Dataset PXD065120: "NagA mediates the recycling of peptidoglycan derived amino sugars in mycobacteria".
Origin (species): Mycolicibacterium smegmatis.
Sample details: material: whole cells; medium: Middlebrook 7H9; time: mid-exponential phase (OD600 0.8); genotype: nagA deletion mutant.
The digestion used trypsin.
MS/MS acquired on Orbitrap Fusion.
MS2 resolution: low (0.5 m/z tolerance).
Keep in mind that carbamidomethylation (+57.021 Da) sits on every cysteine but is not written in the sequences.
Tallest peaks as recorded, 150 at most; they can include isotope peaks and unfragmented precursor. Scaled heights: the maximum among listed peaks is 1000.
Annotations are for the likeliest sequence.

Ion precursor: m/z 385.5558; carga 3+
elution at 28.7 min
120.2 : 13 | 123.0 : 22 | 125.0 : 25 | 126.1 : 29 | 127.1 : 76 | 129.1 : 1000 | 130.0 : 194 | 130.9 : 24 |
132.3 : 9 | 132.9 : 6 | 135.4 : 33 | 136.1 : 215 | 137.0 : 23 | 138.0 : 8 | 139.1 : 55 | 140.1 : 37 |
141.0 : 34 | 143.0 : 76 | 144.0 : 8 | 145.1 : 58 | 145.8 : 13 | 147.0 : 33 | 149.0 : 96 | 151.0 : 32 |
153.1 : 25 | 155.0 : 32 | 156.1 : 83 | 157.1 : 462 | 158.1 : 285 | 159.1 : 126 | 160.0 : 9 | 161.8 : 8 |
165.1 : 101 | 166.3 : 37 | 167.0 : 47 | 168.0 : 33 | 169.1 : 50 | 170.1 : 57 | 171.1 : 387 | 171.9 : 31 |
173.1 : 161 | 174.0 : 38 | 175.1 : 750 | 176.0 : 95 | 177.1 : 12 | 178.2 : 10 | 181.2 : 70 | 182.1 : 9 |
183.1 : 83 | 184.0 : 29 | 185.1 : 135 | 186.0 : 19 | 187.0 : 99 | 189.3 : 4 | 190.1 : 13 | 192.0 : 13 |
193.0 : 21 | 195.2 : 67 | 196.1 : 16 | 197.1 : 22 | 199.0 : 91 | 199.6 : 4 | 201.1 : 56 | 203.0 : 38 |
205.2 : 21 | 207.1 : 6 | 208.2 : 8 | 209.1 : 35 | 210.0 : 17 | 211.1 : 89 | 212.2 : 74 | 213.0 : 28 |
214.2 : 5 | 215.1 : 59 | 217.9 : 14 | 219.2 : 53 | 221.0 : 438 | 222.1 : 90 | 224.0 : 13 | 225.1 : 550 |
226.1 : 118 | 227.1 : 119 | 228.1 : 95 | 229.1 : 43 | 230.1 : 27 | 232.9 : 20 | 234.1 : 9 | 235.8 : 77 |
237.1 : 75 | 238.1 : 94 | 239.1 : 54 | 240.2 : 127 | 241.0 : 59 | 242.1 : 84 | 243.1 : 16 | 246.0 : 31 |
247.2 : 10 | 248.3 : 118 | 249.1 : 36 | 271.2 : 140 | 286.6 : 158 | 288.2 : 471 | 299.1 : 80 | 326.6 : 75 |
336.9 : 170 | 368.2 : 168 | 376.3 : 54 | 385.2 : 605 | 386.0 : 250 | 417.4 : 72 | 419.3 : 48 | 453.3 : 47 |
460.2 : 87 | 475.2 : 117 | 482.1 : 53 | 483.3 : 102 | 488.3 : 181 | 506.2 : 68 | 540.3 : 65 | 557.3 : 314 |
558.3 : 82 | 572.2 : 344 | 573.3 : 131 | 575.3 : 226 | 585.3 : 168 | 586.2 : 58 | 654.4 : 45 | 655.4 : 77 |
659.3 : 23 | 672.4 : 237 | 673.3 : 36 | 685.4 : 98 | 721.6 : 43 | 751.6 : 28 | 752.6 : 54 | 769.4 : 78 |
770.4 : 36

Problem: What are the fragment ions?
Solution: 175.1 y1, 288.2 y2, 488.3 y4, 575.3 y5, 672.4 y6, 336.9 y6++, 769.4 y7, 145.1 b2, 483.3 b5, 242.1 b5++, 157.1 y1-H2O, 271.2 y2-NH3, 127.1 b2-H2O, 240.2 b3-H2O, 368.2 b4-H2O, 673.3 y6 M+1, 770.4 y7 M+1

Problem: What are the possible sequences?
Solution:
1) GSLKPPSAELR - secure, 99%

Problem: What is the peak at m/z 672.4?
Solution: The ion y6 accounts for m/z 672.4: the last 6 residues (PSAELR), charge 1+.

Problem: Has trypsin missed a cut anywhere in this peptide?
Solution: Missed sites: 0.

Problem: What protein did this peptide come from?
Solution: Oxidoreductase alpha (Molybdopterin) subunit (MSMEI_4549, I7FQI9), residues 554 to 564; number of other genes with the same peptide: 1.